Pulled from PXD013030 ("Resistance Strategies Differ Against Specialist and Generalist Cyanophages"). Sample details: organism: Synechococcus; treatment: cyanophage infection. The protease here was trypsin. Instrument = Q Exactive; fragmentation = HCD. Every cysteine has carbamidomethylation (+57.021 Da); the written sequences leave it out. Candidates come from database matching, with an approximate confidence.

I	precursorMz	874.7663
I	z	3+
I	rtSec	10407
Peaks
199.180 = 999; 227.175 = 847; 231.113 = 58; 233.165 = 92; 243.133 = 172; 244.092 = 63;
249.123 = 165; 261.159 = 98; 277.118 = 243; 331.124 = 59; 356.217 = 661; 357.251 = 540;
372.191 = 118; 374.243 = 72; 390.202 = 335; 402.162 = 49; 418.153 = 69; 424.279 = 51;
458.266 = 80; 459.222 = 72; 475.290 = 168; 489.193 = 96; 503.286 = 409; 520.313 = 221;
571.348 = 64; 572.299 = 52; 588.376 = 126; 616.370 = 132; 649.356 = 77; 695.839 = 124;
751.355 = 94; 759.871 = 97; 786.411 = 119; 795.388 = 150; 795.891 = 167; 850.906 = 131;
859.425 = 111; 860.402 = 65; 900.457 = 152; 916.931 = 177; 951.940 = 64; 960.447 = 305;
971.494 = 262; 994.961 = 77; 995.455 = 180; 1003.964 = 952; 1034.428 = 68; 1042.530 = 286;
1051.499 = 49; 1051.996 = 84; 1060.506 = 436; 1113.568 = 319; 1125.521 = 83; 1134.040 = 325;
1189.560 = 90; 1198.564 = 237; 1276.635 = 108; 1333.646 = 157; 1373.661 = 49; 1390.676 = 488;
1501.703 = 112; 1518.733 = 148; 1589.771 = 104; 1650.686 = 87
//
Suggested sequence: LLEFLSSDQAQGGYAAANHEYPLK, 0.99
Modified residues: none | Cleavages seen: 20 of 23 | Observed mass: 2621.277 Da
Assignments:
mz,ion
199.18,a2
1003.96,y19²⁺
227.18,b2
356.22,b3
357.25,y3
1390.68,y13
1060.51,y20²⁺
503.29,b4
390.20,LEF internal
1134.04,y21²⁺
1113.57,y10
960.45,y18²⁺
1042.53,y9
971.49,y8
277.12,EF internal
1198.56,y22²⁺
520.31,y4
995.46,y19-NH3²⁺
916.93,y17²⁺
243.13,LE internal
475.29,a4
795.89,y15²⁺ M+1
249.12,EF-CO internal
1333.65,y12
900.46,y7
795.39,y15²⁺
1518.73,y14
616.37,b5
850.91,y16-NH3²⁺
588.38,a5
695.84,y13²⁺
786.41,y6
372.19,LEF-H2O internal
1501.70,y14-NH3
859.43,y16²⁺
1276.64,y11
1589.77,y15
261.16,FL internal
759.87,y14²⁺
751.36,y14-NH3²⁺
233.17,FL-CO internal
1189.56,y22-H2O²⁺
1052.00,b20²⁺
1125.52,y21-NH3²⁺
994.96,y19-H2O²⁺
649.36,y5
951.94,y18-NH3²⁺
244.09,DQ internal
331.12,SDQ internal
402.16,SDQA internal
1051.50,y20-H2O²⁺